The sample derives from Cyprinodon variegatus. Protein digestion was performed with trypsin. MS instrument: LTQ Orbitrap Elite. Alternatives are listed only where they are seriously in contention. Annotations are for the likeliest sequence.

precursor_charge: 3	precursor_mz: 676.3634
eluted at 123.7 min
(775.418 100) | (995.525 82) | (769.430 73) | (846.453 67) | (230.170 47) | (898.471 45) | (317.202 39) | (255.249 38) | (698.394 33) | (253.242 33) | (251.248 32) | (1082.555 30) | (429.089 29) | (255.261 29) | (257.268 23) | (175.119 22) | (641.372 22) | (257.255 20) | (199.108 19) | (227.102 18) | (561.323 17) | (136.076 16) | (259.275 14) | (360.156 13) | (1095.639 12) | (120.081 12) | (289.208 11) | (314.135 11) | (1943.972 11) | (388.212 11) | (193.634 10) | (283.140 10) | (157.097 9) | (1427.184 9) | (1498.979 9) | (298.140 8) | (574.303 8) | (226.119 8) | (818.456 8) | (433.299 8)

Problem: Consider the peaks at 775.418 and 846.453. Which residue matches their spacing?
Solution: Peak-to-peak difference 71.035; matches alanine (A), residue mass 71.037.

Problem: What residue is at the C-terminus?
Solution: Arginine, i.e. R.

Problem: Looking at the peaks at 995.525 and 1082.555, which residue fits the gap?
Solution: For a gap of 87.030, the match is serine (S), with residue mass 87.032.

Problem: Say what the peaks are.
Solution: y1 at 175.12; y5 at 641.37; y6 at 698.39; y7 at 769.43; y8 at 898.47; y9 at 995.53; y10 at 1082.56; b1 at 317.20; b3 at 561.32; b5 at 775.42; b6 at 846.45; a1 at 289.21; a6 at 818.46; int PE-CO at 199.11; int PQ at 226.12; int PE at 227.10; int GPQ at 283.14; int PEA at 298.14; int SPE at 314.14; int PFD at 360.16; imm. F at 120.08; intact tag at 230.17

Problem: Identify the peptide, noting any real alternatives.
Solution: (+229.16)-SPFDVAVSPEAGPQQIR 99%

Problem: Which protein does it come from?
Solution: Filamin-B-like (A0A3Q2DPS8), residues 537 to 553.

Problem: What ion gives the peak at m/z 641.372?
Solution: The peak at m/z 641.372 is assigned to y5, which represents the last 5 residues (PQQIR), charge 1+.